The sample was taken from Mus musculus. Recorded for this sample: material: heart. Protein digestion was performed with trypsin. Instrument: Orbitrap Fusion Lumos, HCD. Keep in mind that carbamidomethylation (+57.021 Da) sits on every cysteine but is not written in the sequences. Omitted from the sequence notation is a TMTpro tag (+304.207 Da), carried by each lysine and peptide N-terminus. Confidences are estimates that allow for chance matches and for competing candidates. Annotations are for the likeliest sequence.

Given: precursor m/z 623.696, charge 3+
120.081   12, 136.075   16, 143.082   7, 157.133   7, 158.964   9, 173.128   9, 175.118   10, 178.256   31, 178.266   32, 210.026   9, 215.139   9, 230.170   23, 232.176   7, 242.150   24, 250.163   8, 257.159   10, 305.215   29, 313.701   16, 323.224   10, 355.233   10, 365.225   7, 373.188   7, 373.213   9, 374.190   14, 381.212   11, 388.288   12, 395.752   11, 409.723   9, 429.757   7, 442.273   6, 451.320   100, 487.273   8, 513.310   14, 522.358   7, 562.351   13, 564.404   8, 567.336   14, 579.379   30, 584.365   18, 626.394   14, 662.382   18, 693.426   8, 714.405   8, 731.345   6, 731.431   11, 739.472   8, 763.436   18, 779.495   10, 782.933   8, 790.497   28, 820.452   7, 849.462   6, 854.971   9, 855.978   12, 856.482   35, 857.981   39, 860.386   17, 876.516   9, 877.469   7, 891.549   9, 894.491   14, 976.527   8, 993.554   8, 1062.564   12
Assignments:
  175.118 y1+ +R
  584.365 y5+
  731.431 y6+ +F
  894.491 y7+ +Y
  993.554 y8+ +V
  662.382 b3+ +PPY
  763.436 b4+ +T
  876.516 b5+ +I
  567.336 y5-NH3+
  714.405 y6-NH3+
  877.469 y7-NH3+
  976.527 y8-NH3+
  120.081 imm F
  136.075 imm Y
  305.215 intact tag
Peptide call: PPYTIVYFPVRGR
Confidence: 0.99
Lower-ranked matches: -
Molecular formula: C84[13C]7H138N20[15N]2O20
Calculated monoisotopic mass: 1868.0633 Da
Intensity explained: 22%
Bonds covered: 7 of 12
Source protein: Glutathione S-transferase P 1 (Gstp1, P19157)